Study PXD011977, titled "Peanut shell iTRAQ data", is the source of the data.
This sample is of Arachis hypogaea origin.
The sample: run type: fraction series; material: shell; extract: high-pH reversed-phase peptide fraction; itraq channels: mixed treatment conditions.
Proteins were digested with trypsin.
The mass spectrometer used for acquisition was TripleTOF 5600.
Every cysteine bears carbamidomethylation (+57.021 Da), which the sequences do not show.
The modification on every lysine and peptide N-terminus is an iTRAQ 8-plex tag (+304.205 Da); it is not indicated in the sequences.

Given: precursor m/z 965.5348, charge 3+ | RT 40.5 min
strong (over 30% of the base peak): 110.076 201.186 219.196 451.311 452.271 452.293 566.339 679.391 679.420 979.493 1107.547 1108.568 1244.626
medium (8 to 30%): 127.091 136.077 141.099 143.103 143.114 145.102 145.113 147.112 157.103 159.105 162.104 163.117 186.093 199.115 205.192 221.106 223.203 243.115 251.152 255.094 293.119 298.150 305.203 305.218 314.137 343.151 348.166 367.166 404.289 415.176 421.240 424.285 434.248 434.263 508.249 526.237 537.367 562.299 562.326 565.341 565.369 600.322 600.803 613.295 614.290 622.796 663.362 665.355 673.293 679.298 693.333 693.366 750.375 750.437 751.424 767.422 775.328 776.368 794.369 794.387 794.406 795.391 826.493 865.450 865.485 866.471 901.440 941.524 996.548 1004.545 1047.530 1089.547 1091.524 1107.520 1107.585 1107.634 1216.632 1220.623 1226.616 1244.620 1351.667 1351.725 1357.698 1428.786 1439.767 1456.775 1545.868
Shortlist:
#1 FINADNQHLVSPEAIDFLDK [secure, 99%]
Monoisotopic mass: 2893.5435 Da
Mass error: +13.5 ppm
Intensity explained: 34%
Observed mass: 2893.583 Da
Peak annotations: y1 451.311 | y2 566.339 | y4 826.493 | y5 941.524 | y9 1351.725 | b1 452.271 | b2 565.369 | b3 679.420 | b4 750.437 | b5 865.485 | b6 979.493 | b7 1107.585 | b8 1244.626 | b9 1357.698 | b10 1456.775 | b17++ 1108.568 | y7-H2O 1107.634 | b7-H2O 1089.547 | b8-H2O 1226.616 | b10-NH3 1439.767 | a1 424.285 | a2 537.367 | a8 1216.632 | a10 1428.786